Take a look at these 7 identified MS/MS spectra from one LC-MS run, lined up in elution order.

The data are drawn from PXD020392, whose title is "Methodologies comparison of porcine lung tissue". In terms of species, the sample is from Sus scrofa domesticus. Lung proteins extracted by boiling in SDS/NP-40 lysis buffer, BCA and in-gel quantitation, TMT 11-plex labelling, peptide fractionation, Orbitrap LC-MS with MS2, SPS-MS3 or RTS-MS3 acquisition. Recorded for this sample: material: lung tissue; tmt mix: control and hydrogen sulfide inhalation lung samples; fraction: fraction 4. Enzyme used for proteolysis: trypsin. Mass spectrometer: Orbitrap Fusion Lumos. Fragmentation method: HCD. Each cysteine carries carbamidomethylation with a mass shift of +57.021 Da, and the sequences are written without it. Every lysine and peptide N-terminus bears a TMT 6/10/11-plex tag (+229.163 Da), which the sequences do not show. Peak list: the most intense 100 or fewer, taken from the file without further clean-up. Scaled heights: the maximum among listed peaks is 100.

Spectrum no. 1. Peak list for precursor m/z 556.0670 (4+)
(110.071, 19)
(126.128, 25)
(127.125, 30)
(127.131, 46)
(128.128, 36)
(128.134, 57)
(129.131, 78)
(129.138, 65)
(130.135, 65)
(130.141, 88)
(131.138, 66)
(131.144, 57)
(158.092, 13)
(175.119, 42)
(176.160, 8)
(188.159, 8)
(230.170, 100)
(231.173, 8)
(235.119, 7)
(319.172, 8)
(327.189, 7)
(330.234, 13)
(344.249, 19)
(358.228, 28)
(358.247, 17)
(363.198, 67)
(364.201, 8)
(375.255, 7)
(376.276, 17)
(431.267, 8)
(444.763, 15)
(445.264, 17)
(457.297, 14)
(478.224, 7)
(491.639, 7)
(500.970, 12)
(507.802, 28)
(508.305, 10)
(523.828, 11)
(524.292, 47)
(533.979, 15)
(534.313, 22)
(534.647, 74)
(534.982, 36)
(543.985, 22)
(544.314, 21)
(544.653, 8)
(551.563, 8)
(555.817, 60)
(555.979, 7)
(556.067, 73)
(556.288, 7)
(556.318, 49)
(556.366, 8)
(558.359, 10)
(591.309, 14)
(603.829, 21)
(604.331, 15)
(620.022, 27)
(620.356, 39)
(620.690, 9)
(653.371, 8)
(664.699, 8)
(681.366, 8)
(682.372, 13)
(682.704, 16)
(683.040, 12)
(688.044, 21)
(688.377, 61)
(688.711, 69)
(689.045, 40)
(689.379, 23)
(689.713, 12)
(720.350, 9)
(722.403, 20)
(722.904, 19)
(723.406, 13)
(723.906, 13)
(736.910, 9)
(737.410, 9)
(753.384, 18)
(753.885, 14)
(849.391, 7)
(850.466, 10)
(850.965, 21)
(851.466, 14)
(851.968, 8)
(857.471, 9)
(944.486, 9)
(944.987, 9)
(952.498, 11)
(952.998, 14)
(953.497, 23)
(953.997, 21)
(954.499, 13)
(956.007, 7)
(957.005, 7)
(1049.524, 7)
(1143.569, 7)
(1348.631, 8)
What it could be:
1. QKPSDKEEIDTSR via the M+1 peak [high]
Fragment ions: 230.170 -> cleaved tag, 130.141 -> tag reporter, 129.131 -> tag reporter, 556.067 -> prec++++ 13C, 363.198 -> y3+, 131.138 -> tag reporter, 129.138 -> tag reporter, 130.135 -> tag reporter, 555.817 -> prec++++, 131.144 -> tag reporter, 128.134 -> tag reporter, 556.318 -> prec++++ 13C2, 127.131 -> tag reporter, 175.119 -> y1+, 620.356 -> b10+++ 13C, 128.128 -> tag reporter, 127.125 -> tag reporter, 358.228 -> b1+, 507.802 -> b5++, 620.022 -> b10+++, 126.128 -> tag reporter, 543.985 -> b8+++, 603.829 -> y8++, 544.314 -> b8+++ 13C, 753.384 -> y11++, 358.247 -> b2++, 604.331 -> y8++ 13C, 753.885 -> y11++ 13C, 591.309 -> y5+, 158.092 -> y1-NH3+, 330.234 -> a1+, 500.970 -> b7+++, 508.305 -> b5++ 13C, 720.350 -> y6+, 620.690 -> b10+++ 13C2, 551.563 -> prec-NH3++++, 364.201 -> y3+ 13C, 231.173 -> cleaved tag 13C, 544.653 -> b8+++ 13C2, 849.391 -> y7+, 478.224 -> y4+

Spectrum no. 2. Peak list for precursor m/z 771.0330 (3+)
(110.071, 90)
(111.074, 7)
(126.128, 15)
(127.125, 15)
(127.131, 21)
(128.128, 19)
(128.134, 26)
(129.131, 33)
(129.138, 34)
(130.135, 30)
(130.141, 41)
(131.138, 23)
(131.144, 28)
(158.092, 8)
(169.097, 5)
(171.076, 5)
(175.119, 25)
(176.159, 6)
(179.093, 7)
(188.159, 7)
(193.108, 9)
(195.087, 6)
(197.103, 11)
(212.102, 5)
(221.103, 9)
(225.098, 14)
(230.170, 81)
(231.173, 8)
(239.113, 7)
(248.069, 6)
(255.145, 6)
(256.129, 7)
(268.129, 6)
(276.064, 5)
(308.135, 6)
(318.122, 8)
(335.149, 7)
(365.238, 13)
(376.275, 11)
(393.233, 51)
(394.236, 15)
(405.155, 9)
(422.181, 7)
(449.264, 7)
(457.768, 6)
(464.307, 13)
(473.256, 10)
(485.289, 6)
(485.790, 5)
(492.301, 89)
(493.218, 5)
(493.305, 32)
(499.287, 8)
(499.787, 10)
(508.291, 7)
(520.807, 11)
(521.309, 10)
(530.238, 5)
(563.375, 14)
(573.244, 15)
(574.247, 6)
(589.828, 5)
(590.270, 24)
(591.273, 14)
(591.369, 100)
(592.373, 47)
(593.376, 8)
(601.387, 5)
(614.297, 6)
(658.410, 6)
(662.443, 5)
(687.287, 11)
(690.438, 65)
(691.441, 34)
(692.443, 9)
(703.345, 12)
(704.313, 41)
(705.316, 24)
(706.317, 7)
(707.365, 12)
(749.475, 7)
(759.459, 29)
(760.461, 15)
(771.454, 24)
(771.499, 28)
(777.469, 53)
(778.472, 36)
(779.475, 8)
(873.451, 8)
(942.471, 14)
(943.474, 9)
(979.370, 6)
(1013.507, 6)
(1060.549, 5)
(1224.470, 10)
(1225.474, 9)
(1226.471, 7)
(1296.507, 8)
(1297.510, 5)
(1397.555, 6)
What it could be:
1. YVVVSHTAGSTCDNPASCR via the M+1 peak [high]
Fragment ions: 591.369 -> b3+, 110.071 -> immonium H, 492.301 -> b2+, 230.170 -> cleaved tag, 690.438 -> b4+, 777.469 -> b5+, 393.233 -> b1+, 592.373 -> b3+ 13C, 704.313 -> y6+, 130.141 -> tag reporter, 778.472 -> b5+ 13C, 691.441 -> b4+ 13C, 129.138 -> tag reporter, 129.131 -> tag reporter, 493.305 -> b2+ 13C, 130.135 -> tag reporter, 759.459 -> b5-H2O+, 131.144 -> tag reporter, 128.134 -> tag reporter, 175.119 -> y1+, 590.270 -> y5+, 705.316 -> y6+ 13C, 131.138 -> tag reporter, 127.131 -> tag reporter, 128.128 -> tag reporter, 760.461 -> b5-H2O+ 13C, 126.128 -> tag reporter, 394.236 -> b1+ 13C, 127.125 -> tag reporter, 573.244 -> y5-NH3+, 591.273 -> y5+ 13C, 225.098 -> internal SH, 563.375 -> a3+, 464.307 -> a2+, 365.238 -> a1+, 687.287 -> y6-NH3+, 197.103 -> internal SH-CO, 1224.470 -> y11+, 499.787 -> b7-H2O++ 13C, 692.443 -> b4+ 13C2, 221.103 -> internal HT-H2O, 1225.474 -> y11+ 13C, 405.155 -> y3-NH3+, 318.122 -> y2-NH3+, 158.092 -> y1-NH3+, 231.173 -> cleaved tag 13C, 593.376 -> b3+ 13C2, 779.475 -> b5+ 13C2, 499.287 -> b7-H2O++, 239.113 -> internal HT, 706.317 -> y6+ 13C2, 1226.471 -> y11+ 13C2, 508.291 -> b7++, 749.475 -> a5+, 422.181 -> y3+, 256.129 -> internal PAS, 335.149 -> y2+, 111.074 -> immonium H 13C, 248.069 -> internal SC, 574.247 -> y5-NH3+ 13C, 457.768 -> b6++, 979.370 -> y8+, 493.218 -> y4+, 276.064 -> internal CD, 662.443 -> a4+, 212.102 -> internal NP, 169.097 -> internal PA

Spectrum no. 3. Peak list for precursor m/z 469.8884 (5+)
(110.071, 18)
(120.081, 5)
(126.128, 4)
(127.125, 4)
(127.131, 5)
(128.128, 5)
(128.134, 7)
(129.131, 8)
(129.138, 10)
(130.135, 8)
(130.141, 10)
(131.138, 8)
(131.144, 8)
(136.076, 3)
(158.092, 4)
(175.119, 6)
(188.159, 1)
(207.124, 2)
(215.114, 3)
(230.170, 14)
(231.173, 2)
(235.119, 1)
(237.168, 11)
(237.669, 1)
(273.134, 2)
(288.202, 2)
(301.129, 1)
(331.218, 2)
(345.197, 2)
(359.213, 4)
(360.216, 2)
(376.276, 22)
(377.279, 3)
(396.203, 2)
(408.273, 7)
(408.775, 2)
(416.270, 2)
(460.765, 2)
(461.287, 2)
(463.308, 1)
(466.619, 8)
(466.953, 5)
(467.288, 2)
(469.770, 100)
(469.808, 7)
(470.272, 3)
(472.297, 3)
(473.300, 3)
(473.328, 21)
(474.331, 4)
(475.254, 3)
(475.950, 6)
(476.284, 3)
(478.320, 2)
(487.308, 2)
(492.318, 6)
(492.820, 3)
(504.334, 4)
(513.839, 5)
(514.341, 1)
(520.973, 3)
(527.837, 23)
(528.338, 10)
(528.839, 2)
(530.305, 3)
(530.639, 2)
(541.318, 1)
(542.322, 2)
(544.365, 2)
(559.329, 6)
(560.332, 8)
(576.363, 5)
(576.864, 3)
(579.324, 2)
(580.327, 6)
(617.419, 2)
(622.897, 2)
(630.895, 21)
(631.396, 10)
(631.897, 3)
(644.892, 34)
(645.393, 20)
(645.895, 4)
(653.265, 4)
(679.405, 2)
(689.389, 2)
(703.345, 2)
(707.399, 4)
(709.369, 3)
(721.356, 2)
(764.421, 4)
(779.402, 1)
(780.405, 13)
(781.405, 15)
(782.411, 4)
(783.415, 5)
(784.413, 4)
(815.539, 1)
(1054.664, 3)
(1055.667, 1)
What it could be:
1. DIKPAAPHHYLVAPK via the M+1 peak [high]
Fragment ions: 644.892 -> b8++, 527.837 -> b6++, 376.276 -> y1+, 473.328 -> y2+, 645.393 -> b8++ 13C, 110.071 -> immonium H, 230.170 -> cleaved tag, 237.168 -> y2++, 130.141 -> tag reporter, 528.338 -> b6++ 13C, 129.138 -> tag reporter, 130.135 -> tag reporter, 131.144 -> tag reporter, 129.131 -> tag reporter, 131.138 -> tag reporter, 128.134 -> tag reporter, 408.273 -> b3++, 492.318 -> b5++, 475.950 -> b9+++, 128.128 -> tag reporter, 127.131 -> tag reporter, 576.363 -> b7++, 645.895 -> b8++ 13C2, 474.331 -> y2+ 13C, 126.128 -> tag reporter, 127.125 -> tag reporter, 1054.664 -> b6+, 530.305 -> b10+++, 377.279 -> y1+ 13C, 136.076 -> immonium Y, 492.820 -> b5++ 13C, 576.864 -> b7++ 13C, 476.284 -> b9+++ 13C, 207.124 -> internal PH-CO, 273.134 -> internal HY-CO, 408.775 -> b3++ 13C, 528.839 -> b6++ 13C2, 231.173 -> cleaved tag 13C, 544.365 -> y3+, 345.197 -> b1+, 530.639 -> b10+++ 13C, 301.129 -> internal HY, 815.539 -> b3+, 1055.667 -> b6+ 13C, 235.119 -> internal PH, 237.669 -> y2++ 13C

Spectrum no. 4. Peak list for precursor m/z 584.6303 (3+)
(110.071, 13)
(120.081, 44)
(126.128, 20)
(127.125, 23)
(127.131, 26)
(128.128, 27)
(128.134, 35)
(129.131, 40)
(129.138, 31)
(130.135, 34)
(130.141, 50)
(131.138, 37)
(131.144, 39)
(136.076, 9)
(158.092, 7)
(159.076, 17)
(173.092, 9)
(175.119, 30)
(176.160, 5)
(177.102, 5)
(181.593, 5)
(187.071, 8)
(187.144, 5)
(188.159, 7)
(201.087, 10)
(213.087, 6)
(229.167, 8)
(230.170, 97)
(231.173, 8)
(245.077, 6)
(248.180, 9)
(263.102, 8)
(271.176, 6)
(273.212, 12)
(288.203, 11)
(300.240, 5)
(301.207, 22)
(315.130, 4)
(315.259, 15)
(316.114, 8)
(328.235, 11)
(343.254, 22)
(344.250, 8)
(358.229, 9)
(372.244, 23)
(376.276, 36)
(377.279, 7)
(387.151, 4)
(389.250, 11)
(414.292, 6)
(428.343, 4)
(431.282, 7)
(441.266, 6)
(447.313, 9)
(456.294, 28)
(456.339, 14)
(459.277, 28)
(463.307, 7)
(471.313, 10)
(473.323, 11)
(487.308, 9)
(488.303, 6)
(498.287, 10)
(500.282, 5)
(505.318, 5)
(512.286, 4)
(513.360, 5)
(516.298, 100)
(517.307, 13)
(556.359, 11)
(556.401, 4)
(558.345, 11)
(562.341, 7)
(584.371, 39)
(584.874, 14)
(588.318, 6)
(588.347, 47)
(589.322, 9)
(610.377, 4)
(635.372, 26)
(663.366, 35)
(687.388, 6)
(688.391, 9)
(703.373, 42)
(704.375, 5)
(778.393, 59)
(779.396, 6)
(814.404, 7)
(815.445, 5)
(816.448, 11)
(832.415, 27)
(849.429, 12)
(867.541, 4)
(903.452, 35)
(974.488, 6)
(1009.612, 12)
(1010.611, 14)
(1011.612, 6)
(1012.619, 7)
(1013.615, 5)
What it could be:
1. AASGFN[Deamidated]AAEDAQTLR [high]
Fragment ions: 516.298 -> b4+, 230.170 -> cleaved tag, 778.393 -> b6+, 130.141 -> tag reporter, 588.347 -> y5+, 120.081 -> immonium F, 703.373 -> y6+, 129.131 -> tag reporter, 131.144 -> tag reporter, 131.138 -> tag reporter, 128.134 -> tag reporter, 903.452 -> y8+, 663.366 -> b5+, 130.135 -> tag reporter, 129.138 -> tag reporter, 175.119 -> y1+, 459.277 -> b3+, 832.415 -> y7+, 128.128 -> tag reporter, 635.372 -> a5+, 127.131 -> tag reporter, 372.244 -> b2+, 127.125 -> tag reporter, 301.207 -> b1+, 126.128 -> tag reporter, 159.076 -> internal AS, 849.429 -> b7+, 273.212 -> a1+, 389.250 -> y3+, 288.203 -> y2+, 498.287 -> b4-H2O+, 201.087 -> internal AE, 173.092 -> internal AE-CO, 344.250 -> a2+, 263.102 -> internal FN[Deamidated], 231.173 -> cleaved tag 13C, 187.071 -> internal N[Deamidated]A, 316.114 -> internal AED, 814.404 -> y7-H2O+, 431.282 -> a3+, 158.092 -> y1-NH3+, 488.303 -> a4+, 974.488 -> y9+, 245.077 -> internal ED, 441.266 -> b3-H2O+, 271.176 -> y2-NH3+, 779.396 -> b6+ 13C, 500.282 -> y4-NH3+, 704.375 -> y6+ 13C, 315.130 -> internal DAQ, 387.151 -> internal N[Deamidated]AAE

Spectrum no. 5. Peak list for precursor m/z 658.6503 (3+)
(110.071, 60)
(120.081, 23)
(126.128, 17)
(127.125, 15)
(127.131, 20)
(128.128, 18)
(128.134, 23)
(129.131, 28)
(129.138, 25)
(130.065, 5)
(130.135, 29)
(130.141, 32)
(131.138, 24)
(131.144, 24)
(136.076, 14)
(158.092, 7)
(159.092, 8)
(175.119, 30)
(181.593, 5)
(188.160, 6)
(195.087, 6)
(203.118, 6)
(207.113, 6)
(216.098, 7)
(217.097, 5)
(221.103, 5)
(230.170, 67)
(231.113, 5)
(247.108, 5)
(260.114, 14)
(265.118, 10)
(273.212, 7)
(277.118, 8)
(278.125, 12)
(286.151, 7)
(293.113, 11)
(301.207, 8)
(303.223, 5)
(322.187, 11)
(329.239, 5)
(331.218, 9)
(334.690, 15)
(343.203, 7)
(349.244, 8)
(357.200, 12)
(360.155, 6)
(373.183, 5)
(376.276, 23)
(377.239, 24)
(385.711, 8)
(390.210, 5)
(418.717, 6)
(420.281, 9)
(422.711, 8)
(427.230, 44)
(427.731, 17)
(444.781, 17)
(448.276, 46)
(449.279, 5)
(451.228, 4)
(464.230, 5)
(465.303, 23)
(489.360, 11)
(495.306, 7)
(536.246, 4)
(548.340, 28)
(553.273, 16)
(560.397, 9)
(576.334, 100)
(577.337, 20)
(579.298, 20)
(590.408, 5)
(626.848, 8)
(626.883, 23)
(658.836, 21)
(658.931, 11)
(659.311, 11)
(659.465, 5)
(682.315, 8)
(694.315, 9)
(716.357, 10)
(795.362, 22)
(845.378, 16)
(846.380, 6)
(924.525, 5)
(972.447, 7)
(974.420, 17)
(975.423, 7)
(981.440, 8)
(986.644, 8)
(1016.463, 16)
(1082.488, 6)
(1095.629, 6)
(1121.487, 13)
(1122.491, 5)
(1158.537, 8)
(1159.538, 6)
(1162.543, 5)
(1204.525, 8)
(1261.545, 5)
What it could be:
1. FAQHGT[Dehydrated]FEYEYSQR [fairly high]
Fragment ions: 576.334 -> b3+, 230.170 -> cleaved tag, 110.071 -> immonium H, 448.276 -> b2+, 427.230 -> b6++, 130.141 -> tag reporter, 175.119 -> y1+, 130.135 -> tag reporter, 548.340 -> a3+, 129.131 -> tag reporter, 129.138 -> tag reporter, 131.144 -> tag reporter, 131.138 -> tag reporter, 377.239 -> b1+, 128.134 -> tag reporter, 120.081 -> immonium F, 127.131 -> tag reporter, 577.337 -> b3+ 13C, 128.128 -> tag reporter, 974.420 -> y7+, 427.731 -> b6++ 13C, 126.128 -> tag reporter, 845.378 -> y6+, 553.273 -> y4+, 127.125 -> tag reporter, 260.114 -> internal HGT[Dehydrated]-H2O, 136.076 -> immonium Y, 1121.487 -> y8+, 357.200 -> b4++, 278.125 -> internal HGT[Dehydrated], 293.113 -> internal EY, 265.118 -> internal EY-CO, 420.281 -> a2+, 385.711 -> b5++, 682.315 -> y5+, 277.118 -> internal FE, 1204.525 -> y9+, 349.244 -> a1+, 286.151 -> y2-NH3+, 216.098 -> internal SQ, 975.423 -> y7+ 13C, 158.092 -> y1-NH3+, 203.118 -> internal T[Dehydrated]F-CO, 195.087 -> internal HG, 846.380 -> y6+ 13C, 418.717 -> b6-NH3++, 360.155 -> internal T[Dehydrated]FE, 390.210 -> y3+, 449.279 -> b2+ 13C, 1122.491 -> y8+ 13C, 1261.545 -> y10+, 373.183 -> y3-NH3+, 231.113 -> internal T[Dehydrated]F, 536.246 -> y4-NH3+

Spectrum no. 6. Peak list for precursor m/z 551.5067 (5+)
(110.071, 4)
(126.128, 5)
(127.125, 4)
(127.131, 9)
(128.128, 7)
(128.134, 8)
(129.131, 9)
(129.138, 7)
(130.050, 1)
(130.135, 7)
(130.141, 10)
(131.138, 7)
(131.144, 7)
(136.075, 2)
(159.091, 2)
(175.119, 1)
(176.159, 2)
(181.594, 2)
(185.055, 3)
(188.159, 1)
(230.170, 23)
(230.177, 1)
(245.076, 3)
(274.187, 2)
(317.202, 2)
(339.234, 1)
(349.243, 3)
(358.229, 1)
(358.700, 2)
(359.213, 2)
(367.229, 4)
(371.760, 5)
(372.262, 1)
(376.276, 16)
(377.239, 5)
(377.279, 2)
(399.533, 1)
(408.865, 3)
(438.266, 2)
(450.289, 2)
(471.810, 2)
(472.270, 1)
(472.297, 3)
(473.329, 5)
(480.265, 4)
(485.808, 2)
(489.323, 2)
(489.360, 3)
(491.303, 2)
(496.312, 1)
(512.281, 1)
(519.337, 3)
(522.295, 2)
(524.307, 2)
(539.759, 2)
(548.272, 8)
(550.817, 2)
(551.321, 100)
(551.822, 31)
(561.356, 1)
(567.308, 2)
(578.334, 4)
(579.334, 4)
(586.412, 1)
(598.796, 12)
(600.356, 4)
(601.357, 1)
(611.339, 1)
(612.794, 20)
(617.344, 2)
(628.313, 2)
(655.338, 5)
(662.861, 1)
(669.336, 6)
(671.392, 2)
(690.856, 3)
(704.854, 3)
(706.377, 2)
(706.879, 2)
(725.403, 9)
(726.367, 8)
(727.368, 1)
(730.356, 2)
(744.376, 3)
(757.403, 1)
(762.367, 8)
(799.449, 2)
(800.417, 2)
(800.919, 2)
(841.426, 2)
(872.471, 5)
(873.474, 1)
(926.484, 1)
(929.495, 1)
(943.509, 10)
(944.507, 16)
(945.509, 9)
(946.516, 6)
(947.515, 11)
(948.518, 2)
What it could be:
1. ELQAQLQLSTSSHQDDLRPK via the M+1 peak [high]
Fragment ions: 230.170 -> cleaved tag, 376.276 -> y1+, 130.141 -> tag reporter, 127.131 -> tag reporter, 129.131 -> tag reporter, 128.134 -> tag reporter, 131.144 -> tag reporter, 130.135 -> tag reporter, 129.138 -> tag reporter, 131.138 -> tag reporter, 128.128 -> tag reporter, 371.760 -> y4++, 126.128 -> tag reporter, 473.329 -> y2+, 127.125 -> tag reporter, 600.356 -> b3+, 110.071 -> immonium H, 472.297 -> b2+, 359.213 -> b1+, 800.417 -> y12++, 800.919 -> y12++ 13C, 671.392 -> b4+, 377.279 -> y1+ 13C, 799.449 -> b5+, 706.377 -> y10++, 706.879 -> y10++ 13C, 662.861 -> y9++, 372.262 -> y4++ 13C, 601.357 -> b3+ 13C

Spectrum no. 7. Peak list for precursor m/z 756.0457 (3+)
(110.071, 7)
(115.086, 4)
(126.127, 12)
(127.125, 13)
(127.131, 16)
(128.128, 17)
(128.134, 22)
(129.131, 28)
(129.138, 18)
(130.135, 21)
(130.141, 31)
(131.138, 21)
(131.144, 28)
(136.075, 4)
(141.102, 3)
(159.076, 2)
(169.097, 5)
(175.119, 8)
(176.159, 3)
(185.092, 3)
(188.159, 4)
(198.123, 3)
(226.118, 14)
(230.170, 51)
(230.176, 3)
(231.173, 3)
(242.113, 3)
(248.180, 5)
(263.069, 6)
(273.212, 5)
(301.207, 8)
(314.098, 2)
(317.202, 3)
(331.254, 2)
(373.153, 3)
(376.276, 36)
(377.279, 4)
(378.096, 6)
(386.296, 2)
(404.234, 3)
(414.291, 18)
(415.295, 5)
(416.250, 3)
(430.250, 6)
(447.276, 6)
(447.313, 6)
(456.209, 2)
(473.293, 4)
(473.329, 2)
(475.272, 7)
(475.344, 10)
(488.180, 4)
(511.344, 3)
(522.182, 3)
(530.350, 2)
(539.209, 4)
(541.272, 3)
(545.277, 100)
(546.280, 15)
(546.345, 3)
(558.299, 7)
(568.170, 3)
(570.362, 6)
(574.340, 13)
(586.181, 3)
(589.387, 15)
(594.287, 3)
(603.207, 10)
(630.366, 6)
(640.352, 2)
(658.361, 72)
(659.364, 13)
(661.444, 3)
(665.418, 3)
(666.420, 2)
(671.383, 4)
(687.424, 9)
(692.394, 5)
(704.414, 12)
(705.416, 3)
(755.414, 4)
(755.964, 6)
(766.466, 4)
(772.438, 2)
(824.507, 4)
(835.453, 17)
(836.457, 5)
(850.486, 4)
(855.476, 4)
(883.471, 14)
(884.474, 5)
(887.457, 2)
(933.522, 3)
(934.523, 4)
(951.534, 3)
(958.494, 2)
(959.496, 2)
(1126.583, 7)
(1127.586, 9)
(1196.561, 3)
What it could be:
1. AEDLPQM[Oxidation]DDAVMDNVK via the M+1 peak [high]
Fragment ions: 545.277 -> b3+, 658.361 -> b4+, 230.170 -> cleaved tag, 376.276 -> y1+, 130.141 -> tag reporter, 129.131 -> tag reporter, 131.144 -> tag reporter, 128.134 -> tag reporter, 130.135 -> tag reporter, 131.138 -> tag reporter, 129.138 -> tag reporter, 835.453 -> y5+, 128.128 -> tag reporter, 127.131 -> tag reporter, 546.280 -> b3+ 13C, 589.387 -> y3+, 226.118 -> internal PQ, 883.471 -> b6+, 659.364 -> b4+ 13C, 127.125 -> tag reporter, 126.127 -> tag reporter, 704.414 -> y4+, 603.207 -> internal PQM[Oxidation]DD, 475.344 -> y2+, 301.207 -> b1+, 378.096 -> internal M[Oxidation]DD, 630.366 -> a4+, 430.250 -> b2+, 263.069 -> internal M[Oxidation]D, 884.474 -> b6+ 13C, 273.212 -> a1+, 836.457 -> y5+ 13C, 855.476 -> a6+, 934.523 -> y6+, 488.180 -> internal PQM[Oxidation]D, 377.279 -> y1+ 13C, 705.416 -> y4+ 13C, 231.173 -> cleaved tag 13C, 198.123 -> internal PQ-CO, 1196.561 -> b9-CH4SO+, 373.153 -> internal PQM[Oxidation], 640.352 -> b4-H2O+